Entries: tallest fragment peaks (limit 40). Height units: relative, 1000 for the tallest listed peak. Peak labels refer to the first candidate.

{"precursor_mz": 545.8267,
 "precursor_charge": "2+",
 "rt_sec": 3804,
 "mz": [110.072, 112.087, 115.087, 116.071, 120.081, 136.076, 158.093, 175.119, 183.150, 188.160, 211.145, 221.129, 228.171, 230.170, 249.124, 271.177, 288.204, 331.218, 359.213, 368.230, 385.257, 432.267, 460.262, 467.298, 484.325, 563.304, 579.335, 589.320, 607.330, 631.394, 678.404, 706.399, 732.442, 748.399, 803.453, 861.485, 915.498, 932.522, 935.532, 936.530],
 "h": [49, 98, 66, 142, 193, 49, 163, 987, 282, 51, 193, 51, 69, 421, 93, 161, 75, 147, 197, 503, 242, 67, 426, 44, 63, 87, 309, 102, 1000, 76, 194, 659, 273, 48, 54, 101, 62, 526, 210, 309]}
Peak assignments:
175.119	y1 +R
288.204	y2 +L
385.257	y3 +P
484.325	y4 +V
631.394	y5 +F
732.442	y6 +T
359.213	b1 +[TMT6plex]-E
460.262	b2 +T
607.330	b3 +F
706.399	b4 +V
803.453	b5 +P
158.093	y1-NH3
271.177	y2-NH3
368.230	y3-NH3
467.298	y4-NH3
589.320	b3-H2O
331.218	a1
432.267	a2
579.335	a3
678.404	a4
183.150	internal PL-CO
211.145	internal PL
221.129	internal TF-CO
249.124	internal TF
112.087	imm. R-NH3
120.081	imm. F
230.170	whole tag
Top candidate: [TMT6plex]-ETFVPLR
P(correct): 0.99
Competing matches: n/a
Source protein: Multifunctional fusion protein (P5CDh1, Q8T3P0)
Residues: 559-565
Organism: Drosophila melanogaster
Measured neutral mass: 1089.639 Da

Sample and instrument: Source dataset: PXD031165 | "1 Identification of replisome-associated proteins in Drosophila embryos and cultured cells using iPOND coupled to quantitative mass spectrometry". Source species: Drosophila melanogaster. The sample: extract: iPOND streptavidin pull-down of EdU-labelled nascent chromatin; multiplexed conditions: EdU pulse and thymidine chase replicates. Proteins were cut into peptides with trypsin. Spectra were acquired by HCD fragmentation.